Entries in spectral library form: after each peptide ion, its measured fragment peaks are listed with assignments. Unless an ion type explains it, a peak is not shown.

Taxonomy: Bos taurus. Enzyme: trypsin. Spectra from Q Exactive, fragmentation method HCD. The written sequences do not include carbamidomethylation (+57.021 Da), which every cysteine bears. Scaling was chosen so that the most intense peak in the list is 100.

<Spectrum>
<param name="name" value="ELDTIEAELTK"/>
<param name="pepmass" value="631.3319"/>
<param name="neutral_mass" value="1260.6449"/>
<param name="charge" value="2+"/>
<mz>147.113 215.139 225.124 243.134 248.162 340.152 361.244 441.198 561.320 690.371 803.451 904.498</mz>
<intensity>55 70 23 28 14 13 16 34 29 100 36 26</intensity>
<ion>"y1" "a2" "b2-18" "b2" "y2" "b3-18" "y3" "b4-18" "y5" "y6" "y7" "y8"</ion>
</Spectrum>
Estimated confidence: near certain, 99%

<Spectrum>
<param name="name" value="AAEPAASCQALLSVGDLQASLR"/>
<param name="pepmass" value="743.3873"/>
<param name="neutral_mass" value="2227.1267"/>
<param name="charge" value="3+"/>
<mz>143.081 175.119 272.126 288.201 446.268 574.330 687.422 737.374 802.444 859.464 957.426 1045.561 1070.486 1158.640</mz>
<intensity>19 12 10 9 9 16 13 9 21 100 16 44 12 12</intensity>
<ion>"b2" "y1" "b3" "y2" "y4" "y5" "y6" "prec-18^3" "y7" "y8" "b10" "y10" "b11" "y11"</ion>
</Spectrum>
Estimated confidence: very likely, 90%

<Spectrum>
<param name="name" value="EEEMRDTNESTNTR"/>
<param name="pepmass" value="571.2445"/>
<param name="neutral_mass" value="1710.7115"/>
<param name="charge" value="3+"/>
<mz>175.119 231.097 241.082 370.126 386.655 390.210 491.256 578.287 597.284 654.295 662.797 707.333 718.314 727.323 772.293 821.373 873.341 987.385</mz>
<intensity>15 18 38 27 13 37 74 100 17 13 28 34 17 70 19 21 16 38</intensity>
<ion>"y1" "a2" "b2-18" "b3-18" "b6-18^2" "y3" "y4" "y5" "y10^2" "y11-17^2" "y11^2" "y6" "y12-18^2" "y12^2" "b6-18" "y7" "b7-18" "b8-18"</ion>
</Spectrum>
Estimated confidence: near certain, 99%